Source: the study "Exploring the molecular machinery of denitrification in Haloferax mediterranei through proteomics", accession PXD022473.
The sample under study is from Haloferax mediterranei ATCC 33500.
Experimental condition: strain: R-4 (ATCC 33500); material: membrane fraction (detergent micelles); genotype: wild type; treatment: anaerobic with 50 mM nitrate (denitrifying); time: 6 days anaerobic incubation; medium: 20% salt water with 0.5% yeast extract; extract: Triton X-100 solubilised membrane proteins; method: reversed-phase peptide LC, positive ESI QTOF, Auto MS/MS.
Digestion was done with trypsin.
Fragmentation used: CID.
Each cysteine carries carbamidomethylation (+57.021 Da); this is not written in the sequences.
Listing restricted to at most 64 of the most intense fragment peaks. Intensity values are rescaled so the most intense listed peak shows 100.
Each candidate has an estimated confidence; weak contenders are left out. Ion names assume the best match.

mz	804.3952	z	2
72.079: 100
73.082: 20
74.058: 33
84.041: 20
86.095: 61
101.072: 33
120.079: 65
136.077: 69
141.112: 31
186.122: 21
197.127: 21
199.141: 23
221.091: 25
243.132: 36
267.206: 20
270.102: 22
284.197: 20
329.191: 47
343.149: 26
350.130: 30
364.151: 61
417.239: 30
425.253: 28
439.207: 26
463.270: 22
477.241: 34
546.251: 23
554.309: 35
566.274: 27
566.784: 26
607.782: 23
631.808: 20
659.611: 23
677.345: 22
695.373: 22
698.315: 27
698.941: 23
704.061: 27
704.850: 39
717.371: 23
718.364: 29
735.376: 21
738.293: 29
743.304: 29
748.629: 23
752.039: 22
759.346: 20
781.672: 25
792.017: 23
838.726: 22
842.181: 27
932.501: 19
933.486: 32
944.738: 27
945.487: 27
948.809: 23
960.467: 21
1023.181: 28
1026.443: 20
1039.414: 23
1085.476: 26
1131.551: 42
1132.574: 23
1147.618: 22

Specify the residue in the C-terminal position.
R, arginine.

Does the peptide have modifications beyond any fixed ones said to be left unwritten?
Modifications to report: none.

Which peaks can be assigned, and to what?
imm. L/I 86.10, imm. Y 136.08, b3 364.15, y3 417.24, b4 477.24, y4 554.31, y8 2+ 566.27, y5 717.37, y7 945.49, y8 1131.55

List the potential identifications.
AEYLWDIYHELR (98%)

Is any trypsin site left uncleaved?
It has none.

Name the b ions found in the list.
b3 and b4.

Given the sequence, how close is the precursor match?
theoretical_mz=804.3963; error=-1.3 ppm.

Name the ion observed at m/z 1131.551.
Assignment for m/z 1131.551: y8, i.e. the last 8 residues (WDIYHELR), charge 1+.